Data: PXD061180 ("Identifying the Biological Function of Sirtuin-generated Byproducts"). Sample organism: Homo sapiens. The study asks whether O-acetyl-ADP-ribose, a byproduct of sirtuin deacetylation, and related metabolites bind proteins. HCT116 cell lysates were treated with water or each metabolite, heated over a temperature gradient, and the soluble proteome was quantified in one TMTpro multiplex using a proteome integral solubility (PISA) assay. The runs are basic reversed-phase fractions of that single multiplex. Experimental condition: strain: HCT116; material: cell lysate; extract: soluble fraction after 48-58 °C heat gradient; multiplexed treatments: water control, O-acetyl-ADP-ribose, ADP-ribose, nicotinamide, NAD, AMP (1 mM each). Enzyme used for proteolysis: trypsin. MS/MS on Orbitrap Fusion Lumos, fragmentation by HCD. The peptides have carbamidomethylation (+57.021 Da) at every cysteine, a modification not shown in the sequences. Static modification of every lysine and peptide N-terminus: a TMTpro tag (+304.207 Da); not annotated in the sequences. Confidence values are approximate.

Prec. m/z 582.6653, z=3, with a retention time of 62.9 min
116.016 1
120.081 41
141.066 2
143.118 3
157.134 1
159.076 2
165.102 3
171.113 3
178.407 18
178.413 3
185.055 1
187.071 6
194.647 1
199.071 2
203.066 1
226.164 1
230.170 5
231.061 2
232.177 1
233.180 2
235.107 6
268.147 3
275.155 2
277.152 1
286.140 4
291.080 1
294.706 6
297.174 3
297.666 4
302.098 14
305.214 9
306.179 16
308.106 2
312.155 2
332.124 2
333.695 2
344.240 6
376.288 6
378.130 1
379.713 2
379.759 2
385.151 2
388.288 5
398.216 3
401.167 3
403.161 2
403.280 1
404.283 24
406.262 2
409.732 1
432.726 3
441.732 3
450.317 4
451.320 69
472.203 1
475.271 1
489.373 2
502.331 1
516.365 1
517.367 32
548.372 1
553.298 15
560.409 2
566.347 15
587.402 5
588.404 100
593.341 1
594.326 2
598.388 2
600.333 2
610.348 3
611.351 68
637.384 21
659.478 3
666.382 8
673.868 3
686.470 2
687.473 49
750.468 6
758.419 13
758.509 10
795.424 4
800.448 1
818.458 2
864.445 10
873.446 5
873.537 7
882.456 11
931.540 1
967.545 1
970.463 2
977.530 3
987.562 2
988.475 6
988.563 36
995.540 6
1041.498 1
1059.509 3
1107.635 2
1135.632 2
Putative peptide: VIAVADDFCK - 99%
Elemental formula: C66[13C]14H130N14[15N]4O22S | Calculated mass: 1744.9679 Da | Share of listed intensity explained: 71% | Bond coverage: 9 of 9 | Protein match: Echinoderm microtubule-associated protein-like 4 (EML4, Q9HC35) | Organism: Homo sapiens
Fragment ions: 451.320 = y1, 226.164 = y1++, 611.351 = y2, 306.179 = y2++, 758.419 = y3, 379.713 = y3++, 873.446 = y4, 988.475 = y5, 1059.509 = y6, 404.283 = b1, 517.367 = b2, 588.404 = b3, 687.473 = b4, 758.509 = b5, 873.537 = b6, 988.563 = b7, 1135.632 = b8, 593.341 = y2-H2O, 594.326 = y2-NH3, 297.666 = y2-NH3++, 970.463 = y5-H2O, 1041.498 = y6-H2O, 376.288 = a1, 489.373 = a2, 560.409 = a3, 659.478 = a4, 1107.635 = a8, 143.118 = int AV-CO, 159.076 = int AD-CO, 171.113 = int AV, 187.071 = int AD, 203.066 = int DD-CO, 231.061 = int DD, 286.140 = int VAD, 302.098 = int ADD, 308.106 = int FC, 378.130 = int DDF, 401.167 = int VADD, 120.081 = immonium F, 305.214 = tag ion